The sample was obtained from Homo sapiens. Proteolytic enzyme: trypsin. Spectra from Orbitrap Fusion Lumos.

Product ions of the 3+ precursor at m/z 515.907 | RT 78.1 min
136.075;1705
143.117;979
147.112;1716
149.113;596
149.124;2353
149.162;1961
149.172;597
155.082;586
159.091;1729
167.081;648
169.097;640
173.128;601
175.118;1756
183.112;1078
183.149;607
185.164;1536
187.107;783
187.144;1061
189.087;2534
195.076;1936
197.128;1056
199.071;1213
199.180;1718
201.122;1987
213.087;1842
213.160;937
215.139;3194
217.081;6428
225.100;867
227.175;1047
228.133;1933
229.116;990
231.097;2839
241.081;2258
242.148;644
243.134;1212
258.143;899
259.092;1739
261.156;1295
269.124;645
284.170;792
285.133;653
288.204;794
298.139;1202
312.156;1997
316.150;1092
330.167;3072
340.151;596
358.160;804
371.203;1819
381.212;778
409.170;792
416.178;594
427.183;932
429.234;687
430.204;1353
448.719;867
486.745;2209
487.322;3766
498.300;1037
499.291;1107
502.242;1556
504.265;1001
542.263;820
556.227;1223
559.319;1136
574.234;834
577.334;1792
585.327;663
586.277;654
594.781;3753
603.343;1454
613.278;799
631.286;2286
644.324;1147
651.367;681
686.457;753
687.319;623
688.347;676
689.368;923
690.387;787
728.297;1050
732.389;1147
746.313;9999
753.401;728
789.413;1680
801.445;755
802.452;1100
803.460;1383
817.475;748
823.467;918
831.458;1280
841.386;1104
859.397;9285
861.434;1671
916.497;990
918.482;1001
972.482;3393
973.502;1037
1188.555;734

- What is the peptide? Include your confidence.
  EEVSEILDEMSHK, 99%

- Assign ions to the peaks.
  147.112 [y1] | 169.097 [VS-H2O internal] | 187.107 [VS internal] | 189.087 [SE-CO internal] | 199.071 [SE-H2O internal] | 199.180 [IL-CO internal] | 201.122 [EV-CO internal] | 215.139 [EI-CO internal] | 217.081 [SE internal] | 225.100 [SH internal] | 227.175 [IL internal] | 229.116 [EV internal] | 231.097 [a2] | 241.081 [b2-H2O] | 243.134 [EI internal] | 259.092 [b2] | 284.170 [y2] | 316.150 [y5²⁺] | 330.167 [a3] | 340.151 [b3-H2O] | 358.160 [b3] | 371.203 [y3] | 427.183 [b4-H2O] | 429.234 [VSEI internal] | 430.204 [y7²⁺] | 486.745 [y8²⁺] | 502.242 [y4] | 542.263 [y9-H2O²⁺] | 556.227 [b5-H2O] | 574.234 [b5] | 594.781 [y10²⁺] | 613.278 [y5-H2O] | 631.286 [y5] | 687.319 [b6] | 728.297 [y6-H2O] | 746.313 [y6] | 841.386 [y7-H2O] | 859.397 [y7] | 972.482 [y8] | 1188.555 [y10]

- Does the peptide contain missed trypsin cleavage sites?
  None were missed.

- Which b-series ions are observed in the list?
  b2, b3, b5 and b6.

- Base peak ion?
  That peak, m/z 746.313, is y6: the last 6 residues (DEMSHK), charge 1+.